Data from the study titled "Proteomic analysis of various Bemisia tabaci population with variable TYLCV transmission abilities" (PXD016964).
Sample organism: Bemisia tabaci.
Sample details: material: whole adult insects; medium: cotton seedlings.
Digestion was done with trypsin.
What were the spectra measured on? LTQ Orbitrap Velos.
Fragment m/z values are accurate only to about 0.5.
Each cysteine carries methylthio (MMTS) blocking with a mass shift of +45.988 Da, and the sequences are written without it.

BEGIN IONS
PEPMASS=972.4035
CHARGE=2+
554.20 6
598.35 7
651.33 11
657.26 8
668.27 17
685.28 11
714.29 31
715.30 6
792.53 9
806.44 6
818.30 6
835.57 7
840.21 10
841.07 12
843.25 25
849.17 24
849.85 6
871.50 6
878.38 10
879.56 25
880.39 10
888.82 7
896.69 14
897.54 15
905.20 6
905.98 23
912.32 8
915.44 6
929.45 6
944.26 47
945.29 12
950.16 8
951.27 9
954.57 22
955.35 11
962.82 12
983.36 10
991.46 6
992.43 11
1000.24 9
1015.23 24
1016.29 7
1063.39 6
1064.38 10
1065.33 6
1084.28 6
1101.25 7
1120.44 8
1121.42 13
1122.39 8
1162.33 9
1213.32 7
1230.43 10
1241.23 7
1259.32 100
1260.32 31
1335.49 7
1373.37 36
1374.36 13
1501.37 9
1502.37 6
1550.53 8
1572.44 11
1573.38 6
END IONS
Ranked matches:
- NAGEAQNPFATEGGFECR | firm, 99%
Precursor error: -0.7 ppm
Protein match: PPM-type phosphatase domain-containing protein (BEMITA_LOCUS9296, A0A9P0CCE9)
Residues: 778-795
Observed mass: 1942.792 Da
Fragment annotation: b(6)-NH3 at 554.20, y(5) or a(7) at 657.26, b(7)-NH3 at 668.27, b(7) at 685.28, y(6) at 714.29, y(6) isotope at 715.30, y(7) at 843.25, b(9)-NH3 at 912.32, y(17) 2+ at 915.44, b(9) at 929.45, y(8) at 944.26, y(8) isotope at 945.29, b(10)-NH3 at 983.36, b(10) at 1000.24, y(9) at 1015.23, y(9) isotope at 1016.29, b(11)-NH3 at 1084.28, b(11) at 1101.25, y(10) at 1162.33, b(12)-NH3 at 1213.32, b(12) at 1230.43, y(11) at 1259.32, y(11) isotope at 1260.32, y(12) at 1373.37, y(12) isotope at 1374.36, y(13) at 1501.37, y(13) isotope at 1502.37, y(14) at 1572.44, y(14) isotope at 1573.38